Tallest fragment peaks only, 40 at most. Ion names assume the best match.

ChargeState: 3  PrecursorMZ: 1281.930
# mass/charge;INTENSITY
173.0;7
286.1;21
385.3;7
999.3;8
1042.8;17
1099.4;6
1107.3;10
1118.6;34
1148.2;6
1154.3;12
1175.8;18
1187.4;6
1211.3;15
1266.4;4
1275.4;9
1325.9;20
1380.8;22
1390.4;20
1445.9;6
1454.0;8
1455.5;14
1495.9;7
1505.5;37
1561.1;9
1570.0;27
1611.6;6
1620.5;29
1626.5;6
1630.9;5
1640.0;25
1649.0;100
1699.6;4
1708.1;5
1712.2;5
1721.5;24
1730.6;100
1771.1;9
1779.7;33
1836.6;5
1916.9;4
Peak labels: 1118.6 [y9] | 1380.8 [y11] | 1495.9 [y12] | 999.3 [y16 2+] | 1042.8 [y17 2+] | 1107.3 [y18 2+] | 1175.8 [y19 2+] | 1211.3 [y20 2+] | 1275.4 [y21 2+] | 1325.9 [y22 2+] | 1390.4 [y23 2+] | 1505.5 [y25 2+] | 1570.0 [y26 2+] | 1620.5 [y27 2+] | 1649.0 [y28 2+] | 1730.6 [y29 2+] | 1154.3 [y29 3+] | 1779.7 [y30 2+] | 1836.6 [y31 2+] | 173.0 [b2] | 286.1 [b3] | 385.3 [b4] | 1266.4 [y21-H2O 2+] | 1640.0 [y28-H2O 2+] | 1721.5 [y29-H2O 2+] | 1771.1 [y30-H2O 2+] | 1561.1 [y26-H2O 2+ or y26-NH3 2+]
Potential peptides:
  TAIVYGTETEETQAHESPTRFDFDYYFGTVVNR, 99%
Mods: none
Molecular formula: C172H247N43O58
Theoretical neutral mass: 3842.7700 Da
Bond coverage: 18 of 32
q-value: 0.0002
Precursor neutral mass: 3842.768 Da

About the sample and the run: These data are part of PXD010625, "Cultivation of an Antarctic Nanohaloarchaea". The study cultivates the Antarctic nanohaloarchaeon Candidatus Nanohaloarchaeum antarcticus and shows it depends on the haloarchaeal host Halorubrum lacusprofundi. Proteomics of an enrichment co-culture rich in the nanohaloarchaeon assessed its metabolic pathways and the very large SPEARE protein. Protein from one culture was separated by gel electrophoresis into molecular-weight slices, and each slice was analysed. The sample: run type: fraction series; organism: Candidatus Nanohaloarchaeum antarcticus with Halorubrum lacusprofundi (enrichment co-culture); material: cells (whole cell protein extract); extract: SDS-PAGE gel slice, in-gel trypsin digest; fraction: gel slice below 52 kDa. The sample was digested using trypsin. Measured on Orbitrap Fusion Lumos. Low-resolution MS/MS; allow 0.5 m/z on fragment masses.